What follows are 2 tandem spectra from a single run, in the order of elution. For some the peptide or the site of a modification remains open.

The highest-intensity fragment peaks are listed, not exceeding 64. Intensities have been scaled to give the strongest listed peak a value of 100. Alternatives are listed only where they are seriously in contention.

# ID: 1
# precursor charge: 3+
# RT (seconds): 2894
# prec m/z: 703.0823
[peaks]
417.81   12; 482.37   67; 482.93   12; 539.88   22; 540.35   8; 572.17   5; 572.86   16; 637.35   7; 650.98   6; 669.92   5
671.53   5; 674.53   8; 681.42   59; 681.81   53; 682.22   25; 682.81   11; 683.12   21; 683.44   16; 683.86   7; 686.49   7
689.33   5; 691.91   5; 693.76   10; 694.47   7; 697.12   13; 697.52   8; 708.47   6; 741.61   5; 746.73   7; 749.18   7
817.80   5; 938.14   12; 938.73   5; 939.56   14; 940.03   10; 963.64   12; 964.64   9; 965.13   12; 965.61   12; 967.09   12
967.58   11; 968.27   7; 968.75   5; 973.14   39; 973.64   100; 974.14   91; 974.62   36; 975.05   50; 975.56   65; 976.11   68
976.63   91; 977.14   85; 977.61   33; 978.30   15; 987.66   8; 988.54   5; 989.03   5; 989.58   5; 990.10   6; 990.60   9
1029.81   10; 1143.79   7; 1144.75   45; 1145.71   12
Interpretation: [TMTpro]-K[TMTpro]YEDEINK[TMTpro]R
Match probability: 50%
Also possible: none of these (confidence 50%)
Marked peaks:
ion	m/z
y5²⁺	482.37
b4	1144.75
y6²⁺	539.88
b4²⁺	572.86
parent-H2O³⁺	697.12
y5	963.64
b8²⁺	967.09
b4+i	1145.71
y4²⁺	417.81
b3	1029.81
b6²⁺	693.76
y5+i	964.64
b5²⁺	637.35

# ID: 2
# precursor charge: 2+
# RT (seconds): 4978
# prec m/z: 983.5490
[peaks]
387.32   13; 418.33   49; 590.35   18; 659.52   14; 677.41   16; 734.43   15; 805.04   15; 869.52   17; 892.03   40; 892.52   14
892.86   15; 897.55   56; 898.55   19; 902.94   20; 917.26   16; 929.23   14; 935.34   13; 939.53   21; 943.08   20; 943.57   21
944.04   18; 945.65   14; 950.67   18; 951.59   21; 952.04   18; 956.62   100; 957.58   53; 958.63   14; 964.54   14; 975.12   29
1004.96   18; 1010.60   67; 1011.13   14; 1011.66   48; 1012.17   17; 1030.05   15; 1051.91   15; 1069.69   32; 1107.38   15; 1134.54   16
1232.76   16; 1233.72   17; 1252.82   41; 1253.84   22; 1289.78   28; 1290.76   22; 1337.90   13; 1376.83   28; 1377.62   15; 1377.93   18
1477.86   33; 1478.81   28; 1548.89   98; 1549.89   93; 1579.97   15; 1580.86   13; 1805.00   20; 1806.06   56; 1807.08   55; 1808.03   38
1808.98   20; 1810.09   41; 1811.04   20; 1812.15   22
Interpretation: [TMTpro]-IATSGYLPTQQDVLR
Match probability: 99%
Modifications: a TMTpro tag on the N-terminus; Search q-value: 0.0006
Marked peaks:
ion	m/z
y8	956.62
y14	1548.89
y14+i	1549.89
b7	1010.60
b6	897.55
y8+i	957.58
b1	418.33
y13	1477.86
y9	1069.69
y12	1376.83
y11	1289.78
y13+i	1478.81
y11+i	1290.76
y8-NH3	939.53
b6+i	898.55
b3	590.35
a6	869.52
y10	1232.76
b4	677.41
b12	1579.97
b5	734.43
b4-H2O	659.52
y3	387.32
b12+i	1580.86

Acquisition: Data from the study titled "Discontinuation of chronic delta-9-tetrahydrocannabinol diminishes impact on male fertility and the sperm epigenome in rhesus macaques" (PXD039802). The sample material stems from Macaca mulatta. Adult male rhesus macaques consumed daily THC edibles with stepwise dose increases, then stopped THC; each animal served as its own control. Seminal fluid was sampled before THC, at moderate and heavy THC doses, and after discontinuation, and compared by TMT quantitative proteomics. Sample conditions: run type: fraction series; material: seminal fluid; mixed conditions: pre-THC, moderate THC, heavy THC and post-discontinuation samples plus pooled reference. Peptides were generated by digestion with trypsin. Acquisition instrument: Orbitrap Fusion. Fragment masses are of low resolution, good to about 0.5 m/z.